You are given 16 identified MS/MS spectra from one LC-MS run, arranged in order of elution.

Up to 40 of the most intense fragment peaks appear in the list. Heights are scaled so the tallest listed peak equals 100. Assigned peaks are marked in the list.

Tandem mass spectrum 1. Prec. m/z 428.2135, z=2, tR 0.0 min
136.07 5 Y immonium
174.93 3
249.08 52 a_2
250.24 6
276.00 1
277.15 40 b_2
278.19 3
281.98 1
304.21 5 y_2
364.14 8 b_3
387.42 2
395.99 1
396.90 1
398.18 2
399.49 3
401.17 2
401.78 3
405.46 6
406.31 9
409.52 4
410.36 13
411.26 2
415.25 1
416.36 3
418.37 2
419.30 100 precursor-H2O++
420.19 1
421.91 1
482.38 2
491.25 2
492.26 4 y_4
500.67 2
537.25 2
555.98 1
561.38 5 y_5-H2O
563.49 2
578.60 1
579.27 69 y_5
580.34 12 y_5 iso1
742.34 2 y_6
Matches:
* LYSSTER, probability 0.99

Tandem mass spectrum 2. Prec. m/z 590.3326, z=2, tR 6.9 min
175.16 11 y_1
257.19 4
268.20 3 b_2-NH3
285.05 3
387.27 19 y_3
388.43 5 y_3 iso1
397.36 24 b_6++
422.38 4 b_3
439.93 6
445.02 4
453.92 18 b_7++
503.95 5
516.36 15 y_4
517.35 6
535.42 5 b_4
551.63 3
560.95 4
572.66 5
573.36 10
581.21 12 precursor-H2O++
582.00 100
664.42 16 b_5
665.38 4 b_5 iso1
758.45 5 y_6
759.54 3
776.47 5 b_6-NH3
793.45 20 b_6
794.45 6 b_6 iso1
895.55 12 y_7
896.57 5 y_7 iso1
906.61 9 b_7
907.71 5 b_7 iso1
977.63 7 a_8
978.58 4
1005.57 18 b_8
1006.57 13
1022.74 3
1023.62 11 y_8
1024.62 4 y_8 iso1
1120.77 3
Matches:
* RQHLEELVR, probability 0.99

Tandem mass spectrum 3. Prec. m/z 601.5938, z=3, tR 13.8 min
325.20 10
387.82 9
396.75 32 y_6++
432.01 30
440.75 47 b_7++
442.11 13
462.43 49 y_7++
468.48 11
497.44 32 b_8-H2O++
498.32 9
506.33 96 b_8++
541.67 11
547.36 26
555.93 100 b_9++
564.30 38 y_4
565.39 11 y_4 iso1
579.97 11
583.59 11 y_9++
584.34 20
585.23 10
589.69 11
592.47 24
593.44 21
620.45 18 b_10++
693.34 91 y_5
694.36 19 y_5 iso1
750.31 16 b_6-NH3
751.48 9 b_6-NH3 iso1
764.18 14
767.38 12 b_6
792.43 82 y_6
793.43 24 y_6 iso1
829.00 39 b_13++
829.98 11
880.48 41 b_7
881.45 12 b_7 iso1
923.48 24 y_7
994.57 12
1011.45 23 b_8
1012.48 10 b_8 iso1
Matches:
* QQHDEELMVEC[Carbamidomethyl]QEK, probability 0.99

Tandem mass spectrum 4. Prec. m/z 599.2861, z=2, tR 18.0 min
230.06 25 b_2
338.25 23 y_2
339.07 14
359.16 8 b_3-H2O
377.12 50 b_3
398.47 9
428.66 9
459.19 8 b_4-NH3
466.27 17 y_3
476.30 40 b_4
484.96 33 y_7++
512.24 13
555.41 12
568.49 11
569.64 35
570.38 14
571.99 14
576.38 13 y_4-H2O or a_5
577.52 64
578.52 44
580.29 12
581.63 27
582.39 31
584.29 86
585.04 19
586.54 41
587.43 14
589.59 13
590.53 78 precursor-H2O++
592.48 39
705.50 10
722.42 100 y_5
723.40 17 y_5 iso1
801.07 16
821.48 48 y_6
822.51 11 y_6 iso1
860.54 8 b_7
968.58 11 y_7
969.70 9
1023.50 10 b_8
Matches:
* DNFVQQQYR, probability 0.99

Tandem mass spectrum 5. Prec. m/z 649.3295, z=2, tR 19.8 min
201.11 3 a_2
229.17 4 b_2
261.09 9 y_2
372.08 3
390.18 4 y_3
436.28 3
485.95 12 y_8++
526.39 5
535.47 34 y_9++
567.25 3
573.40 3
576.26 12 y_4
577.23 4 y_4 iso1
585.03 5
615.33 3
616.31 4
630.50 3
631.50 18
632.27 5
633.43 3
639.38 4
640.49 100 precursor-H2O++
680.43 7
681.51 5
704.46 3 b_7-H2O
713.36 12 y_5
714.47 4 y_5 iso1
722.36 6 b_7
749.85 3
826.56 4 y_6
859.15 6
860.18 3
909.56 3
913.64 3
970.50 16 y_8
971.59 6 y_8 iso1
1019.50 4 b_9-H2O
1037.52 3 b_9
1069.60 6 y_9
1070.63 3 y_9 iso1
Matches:
* EVVGSIHWENK, probability 0.99

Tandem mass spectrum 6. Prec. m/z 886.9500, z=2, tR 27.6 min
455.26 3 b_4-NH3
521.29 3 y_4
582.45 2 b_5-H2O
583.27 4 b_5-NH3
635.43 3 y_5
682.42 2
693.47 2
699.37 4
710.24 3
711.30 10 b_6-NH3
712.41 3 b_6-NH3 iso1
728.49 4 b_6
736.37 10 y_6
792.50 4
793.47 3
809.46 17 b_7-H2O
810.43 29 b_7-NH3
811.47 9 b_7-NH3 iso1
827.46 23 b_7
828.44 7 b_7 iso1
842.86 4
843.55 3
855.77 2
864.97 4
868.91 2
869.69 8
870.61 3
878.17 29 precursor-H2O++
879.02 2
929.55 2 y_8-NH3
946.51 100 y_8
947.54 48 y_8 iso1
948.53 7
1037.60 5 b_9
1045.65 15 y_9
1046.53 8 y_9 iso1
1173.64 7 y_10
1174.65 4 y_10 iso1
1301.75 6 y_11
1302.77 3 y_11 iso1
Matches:
* QTELQQVPITNSC[Carbamidomethyl]VR, probability 0.99

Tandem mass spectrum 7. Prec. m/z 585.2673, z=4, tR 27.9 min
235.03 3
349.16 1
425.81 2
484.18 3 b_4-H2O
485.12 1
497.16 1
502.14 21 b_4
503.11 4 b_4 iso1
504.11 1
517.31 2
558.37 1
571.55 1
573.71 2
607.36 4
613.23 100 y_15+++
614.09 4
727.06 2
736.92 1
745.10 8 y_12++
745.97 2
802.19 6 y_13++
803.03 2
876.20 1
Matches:
* C[Carbamidomethyl]PEDPHNPYLTQAHFVC[Carbamidomethyl]PR, probability 0.90

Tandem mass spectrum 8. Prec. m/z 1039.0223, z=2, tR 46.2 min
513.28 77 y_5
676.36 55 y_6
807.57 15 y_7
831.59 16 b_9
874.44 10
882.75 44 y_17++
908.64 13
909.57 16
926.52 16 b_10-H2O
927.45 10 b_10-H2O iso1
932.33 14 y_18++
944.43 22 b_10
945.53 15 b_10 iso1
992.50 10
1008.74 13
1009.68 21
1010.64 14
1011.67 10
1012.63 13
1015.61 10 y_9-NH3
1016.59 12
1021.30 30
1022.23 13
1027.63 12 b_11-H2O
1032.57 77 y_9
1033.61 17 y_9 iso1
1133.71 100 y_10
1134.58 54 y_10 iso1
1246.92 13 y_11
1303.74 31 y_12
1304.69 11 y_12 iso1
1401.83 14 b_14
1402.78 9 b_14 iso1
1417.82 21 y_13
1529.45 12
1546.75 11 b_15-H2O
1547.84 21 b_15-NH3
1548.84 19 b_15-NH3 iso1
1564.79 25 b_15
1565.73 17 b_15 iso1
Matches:
* DVVTGSTNGLTPQMYPAAVR, probability 0.99

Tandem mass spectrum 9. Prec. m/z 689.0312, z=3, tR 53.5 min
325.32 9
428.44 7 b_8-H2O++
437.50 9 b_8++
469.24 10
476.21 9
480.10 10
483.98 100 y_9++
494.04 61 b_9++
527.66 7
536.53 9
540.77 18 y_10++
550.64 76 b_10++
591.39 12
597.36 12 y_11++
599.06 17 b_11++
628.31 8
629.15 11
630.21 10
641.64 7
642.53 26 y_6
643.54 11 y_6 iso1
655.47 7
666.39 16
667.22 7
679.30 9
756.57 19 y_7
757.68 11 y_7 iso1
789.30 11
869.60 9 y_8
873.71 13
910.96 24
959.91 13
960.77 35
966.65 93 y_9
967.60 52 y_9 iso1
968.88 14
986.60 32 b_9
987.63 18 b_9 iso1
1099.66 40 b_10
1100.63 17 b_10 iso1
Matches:
* TGHMYPADILPLNPEAVVK, probability 0.90

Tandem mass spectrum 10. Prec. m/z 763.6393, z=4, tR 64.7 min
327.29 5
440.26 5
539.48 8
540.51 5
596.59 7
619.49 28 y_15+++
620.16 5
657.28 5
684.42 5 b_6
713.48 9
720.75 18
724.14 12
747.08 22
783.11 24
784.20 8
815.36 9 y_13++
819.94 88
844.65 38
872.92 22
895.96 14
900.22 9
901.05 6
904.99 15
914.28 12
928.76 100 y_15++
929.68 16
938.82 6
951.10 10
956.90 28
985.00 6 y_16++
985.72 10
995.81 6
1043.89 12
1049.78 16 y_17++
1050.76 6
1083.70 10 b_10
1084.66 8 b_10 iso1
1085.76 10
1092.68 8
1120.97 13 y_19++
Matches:
* AIQEELQAAELPEVLDEEVNRYHDLK, probability 0.90

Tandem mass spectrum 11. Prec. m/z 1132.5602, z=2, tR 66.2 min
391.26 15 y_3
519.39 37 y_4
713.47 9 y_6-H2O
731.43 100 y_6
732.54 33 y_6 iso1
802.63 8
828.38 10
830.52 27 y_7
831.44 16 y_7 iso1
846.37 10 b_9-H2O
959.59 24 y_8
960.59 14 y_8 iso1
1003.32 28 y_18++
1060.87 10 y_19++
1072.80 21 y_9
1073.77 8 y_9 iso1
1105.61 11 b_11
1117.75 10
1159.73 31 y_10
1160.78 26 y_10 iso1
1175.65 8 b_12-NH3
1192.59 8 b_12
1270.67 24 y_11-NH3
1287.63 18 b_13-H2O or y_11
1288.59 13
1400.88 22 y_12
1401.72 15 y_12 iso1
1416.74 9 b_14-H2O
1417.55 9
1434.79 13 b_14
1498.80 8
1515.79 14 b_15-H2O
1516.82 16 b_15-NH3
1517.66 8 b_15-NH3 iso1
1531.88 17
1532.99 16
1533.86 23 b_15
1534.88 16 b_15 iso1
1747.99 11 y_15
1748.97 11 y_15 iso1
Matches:
* SGDGSIAEM[Oxidation]LQSLEVPDKPFK, probability 0.99

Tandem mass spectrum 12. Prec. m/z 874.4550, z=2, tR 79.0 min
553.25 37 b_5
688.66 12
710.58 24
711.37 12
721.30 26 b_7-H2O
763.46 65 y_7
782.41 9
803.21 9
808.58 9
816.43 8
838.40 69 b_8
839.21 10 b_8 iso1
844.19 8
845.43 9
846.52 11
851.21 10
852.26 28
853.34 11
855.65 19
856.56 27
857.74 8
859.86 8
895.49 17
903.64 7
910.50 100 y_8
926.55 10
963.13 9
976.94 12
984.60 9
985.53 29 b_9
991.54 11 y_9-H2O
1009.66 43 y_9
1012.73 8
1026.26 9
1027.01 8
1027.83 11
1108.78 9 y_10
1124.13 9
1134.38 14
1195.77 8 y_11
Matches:
* [Gln->pyro-Glu]-QDVNLSVVFPGVYATR, probability 0.90

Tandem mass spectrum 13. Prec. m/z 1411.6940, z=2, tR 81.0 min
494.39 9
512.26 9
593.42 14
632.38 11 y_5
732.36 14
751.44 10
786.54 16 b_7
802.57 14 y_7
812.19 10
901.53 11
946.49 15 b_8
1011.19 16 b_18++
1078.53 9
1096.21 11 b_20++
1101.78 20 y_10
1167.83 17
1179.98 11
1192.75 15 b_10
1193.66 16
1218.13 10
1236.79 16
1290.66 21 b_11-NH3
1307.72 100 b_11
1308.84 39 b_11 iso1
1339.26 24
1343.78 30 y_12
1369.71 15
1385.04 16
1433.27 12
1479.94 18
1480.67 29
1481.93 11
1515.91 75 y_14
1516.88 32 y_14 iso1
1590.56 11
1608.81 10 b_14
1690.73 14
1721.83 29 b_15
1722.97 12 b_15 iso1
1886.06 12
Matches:
* RPVTNAFC[Carbamidomethyl]FVDGDEIGLEAVDAIWK, probability 0.90

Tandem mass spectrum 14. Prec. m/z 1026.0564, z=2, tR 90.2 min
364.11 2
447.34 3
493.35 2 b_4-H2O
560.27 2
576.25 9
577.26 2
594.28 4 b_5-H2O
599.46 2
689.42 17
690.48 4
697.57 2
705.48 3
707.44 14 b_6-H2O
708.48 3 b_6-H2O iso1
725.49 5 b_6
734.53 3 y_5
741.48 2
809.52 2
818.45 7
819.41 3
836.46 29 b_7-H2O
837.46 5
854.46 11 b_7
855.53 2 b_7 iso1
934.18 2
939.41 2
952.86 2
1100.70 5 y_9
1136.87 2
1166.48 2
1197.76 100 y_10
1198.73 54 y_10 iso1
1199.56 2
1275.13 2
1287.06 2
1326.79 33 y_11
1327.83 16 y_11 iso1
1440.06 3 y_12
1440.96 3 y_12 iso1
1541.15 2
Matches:
* SYLFTIEPPPTAWFILR, probability 0.90

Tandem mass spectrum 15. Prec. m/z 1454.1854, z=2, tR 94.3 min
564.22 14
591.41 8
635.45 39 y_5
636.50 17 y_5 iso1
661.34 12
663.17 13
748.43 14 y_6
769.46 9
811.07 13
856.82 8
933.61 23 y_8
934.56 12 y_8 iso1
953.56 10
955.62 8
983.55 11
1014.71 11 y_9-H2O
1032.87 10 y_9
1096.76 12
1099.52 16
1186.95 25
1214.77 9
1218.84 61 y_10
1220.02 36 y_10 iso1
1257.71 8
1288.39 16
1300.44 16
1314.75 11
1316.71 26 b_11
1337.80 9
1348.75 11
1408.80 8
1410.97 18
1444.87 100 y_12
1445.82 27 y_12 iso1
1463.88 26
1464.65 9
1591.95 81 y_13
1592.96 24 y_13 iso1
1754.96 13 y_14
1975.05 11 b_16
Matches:
* LDAYMLDDDTYFPEWVNALPYSIR, probability 0.90

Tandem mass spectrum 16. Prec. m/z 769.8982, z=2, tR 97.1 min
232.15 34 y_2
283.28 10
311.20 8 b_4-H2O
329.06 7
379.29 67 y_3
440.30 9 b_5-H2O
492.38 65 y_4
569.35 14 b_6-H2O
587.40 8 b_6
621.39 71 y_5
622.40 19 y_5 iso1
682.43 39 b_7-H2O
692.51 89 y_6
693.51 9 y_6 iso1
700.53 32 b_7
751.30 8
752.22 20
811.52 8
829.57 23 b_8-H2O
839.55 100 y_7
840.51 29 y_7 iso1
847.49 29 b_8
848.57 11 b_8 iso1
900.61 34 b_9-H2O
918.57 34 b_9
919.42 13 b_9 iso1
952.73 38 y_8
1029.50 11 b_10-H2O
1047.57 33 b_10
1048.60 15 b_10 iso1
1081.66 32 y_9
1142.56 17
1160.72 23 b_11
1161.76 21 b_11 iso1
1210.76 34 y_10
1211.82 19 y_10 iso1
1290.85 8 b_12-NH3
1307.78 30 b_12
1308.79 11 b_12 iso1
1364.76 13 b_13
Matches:
* GGTIEELFAELFGR, probability 0.99

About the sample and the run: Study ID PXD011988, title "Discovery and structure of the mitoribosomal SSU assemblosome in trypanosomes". Biological source: Trypanosoma brucei brucei TREU927. Affinity-purified small subunit assembly intermediate of the Trypanosoma brucei mitochondrial ribosome was analysed by LC-MS/MS to inventory mitoribosomal proteins and maturation factors. The inventory supported a cryo-EM structure. No comparison groups are designed. The sample: strain: TREU927; material: affinity-purified mitoribosomal small subunit assembly intermediate. Proteins were subjected to digestion with trypsin. The spectra were recorded on LTQ Orbitrap Elite. Fragment tolerance: 0.5 m/z.